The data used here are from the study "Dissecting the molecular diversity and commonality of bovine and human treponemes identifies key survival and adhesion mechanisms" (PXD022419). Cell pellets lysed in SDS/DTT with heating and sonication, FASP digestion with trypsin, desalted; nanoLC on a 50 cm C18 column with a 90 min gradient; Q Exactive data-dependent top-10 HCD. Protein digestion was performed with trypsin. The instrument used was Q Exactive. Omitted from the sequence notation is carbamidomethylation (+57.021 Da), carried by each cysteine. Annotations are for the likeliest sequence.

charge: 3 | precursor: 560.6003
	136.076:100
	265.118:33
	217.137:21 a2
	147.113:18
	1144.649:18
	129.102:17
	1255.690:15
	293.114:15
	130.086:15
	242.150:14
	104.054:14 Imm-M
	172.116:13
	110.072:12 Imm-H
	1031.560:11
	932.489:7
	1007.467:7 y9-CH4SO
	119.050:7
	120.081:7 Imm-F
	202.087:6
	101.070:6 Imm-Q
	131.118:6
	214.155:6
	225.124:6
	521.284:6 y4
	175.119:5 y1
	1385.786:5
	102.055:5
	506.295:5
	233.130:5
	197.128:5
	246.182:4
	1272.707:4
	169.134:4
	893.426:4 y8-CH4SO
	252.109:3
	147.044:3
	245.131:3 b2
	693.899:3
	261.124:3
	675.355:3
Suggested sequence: MIINHNM[+15.9949]SAMFAQR (prob. 30%); MIINHNMSAM[+15.9949]FAQR (prob. 25%); M[+15.9949]IINHNMSAMFAQR (prob. 5%)
The site of the modification is ambiguous.
Neutral mass: 1678.779 Da
Looks chimeric with: YELQLVSRPAGMSVK, 3+, precursor 559.97. Ions: y1 147.113, y2 246.182, b2 293.114, y10 1031.560, y11 1144.649, y12 1272.707, y13 1385.786